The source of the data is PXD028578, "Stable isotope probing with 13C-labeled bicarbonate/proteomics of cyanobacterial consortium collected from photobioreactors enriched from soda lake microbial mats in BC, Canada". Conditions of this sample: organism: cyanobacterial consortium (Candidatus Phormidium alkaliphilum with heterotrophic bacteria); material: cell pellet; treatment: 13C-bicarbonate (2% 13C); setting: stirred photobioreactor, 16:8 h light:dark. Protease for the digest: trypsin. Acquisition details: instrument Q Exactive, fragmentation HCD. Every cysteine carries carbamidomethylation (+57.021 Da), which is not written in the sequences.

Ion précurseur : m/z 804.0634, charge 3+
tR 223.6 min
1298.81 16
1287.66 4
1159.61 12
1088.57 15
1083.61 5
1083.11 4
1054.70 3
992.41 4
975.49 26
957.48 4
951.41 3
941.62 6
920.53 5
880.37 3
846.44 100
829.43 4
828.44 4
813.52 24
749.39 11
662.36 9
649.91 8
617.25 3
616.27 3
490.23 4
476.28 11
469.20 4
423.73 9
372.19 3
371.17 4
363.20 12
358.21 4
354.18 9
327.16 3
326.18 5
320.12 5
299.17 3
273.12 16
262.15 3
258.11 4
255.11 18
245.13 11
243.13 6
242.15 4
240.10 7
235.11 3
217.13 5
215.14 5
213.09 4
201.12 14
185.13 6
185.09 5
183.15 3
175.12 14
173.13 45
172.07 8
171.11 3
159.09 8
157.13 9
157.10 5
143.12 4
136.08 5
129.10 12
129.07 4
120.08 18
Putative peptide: GNTVDFGDFGLQALEPSWITSR (0.99)
Mods: none | Chemical formula: C108H160N28O35 | Matched intensity: 75% | Order not fixed by the main ion series: G1-N2, D5-L11
Annotation: 120.08 -> immonium F, 143.12 -> GL-CO internal, 157.10 -> PS-CO internal, 157.13 -> AL-CO internal, 159.09 -> immonium W, 171.11 -> GL internal, 172.07 -> b2+, 173.13 -> TV-CO internal, 175.12 -> y1+, 185.09 -> PS internal, 185.13 -> AL internal, 201.12 -> TV internal, 215.14 -> IT internal, 242.15 -> LQ internal, 243.13 -> LE internal, 255.11 -> b3-H2O+, 262.15 -> y2+, 273.12 -> b3+, 299.17 -> GLQ internal, 320.12 -> DFG internal, 354.18 -> b4-H2O+, 363.20 -> y3+, 371.17 -> PSW internal, 372.19 -> b4+, 423.73 -> y7++, 469.20 -> b5-H2O+, 476.28 -> y4+, 616.27 -> b6-H2O+, 617.25 -> b6-NH3+, 662.36 -> y5+, 749.39 -> y6+, 828.44 -> y7-H2O+, 829.43 -> y7-NH3+, 846.44 -> y7+, 957.48 -> y8-H2O+, 975.49 -> y8+, 992.41 -> b10-H2O+, 1088.57 -> y9+, 1159.61 -> y10+, 1287.66 -> y11+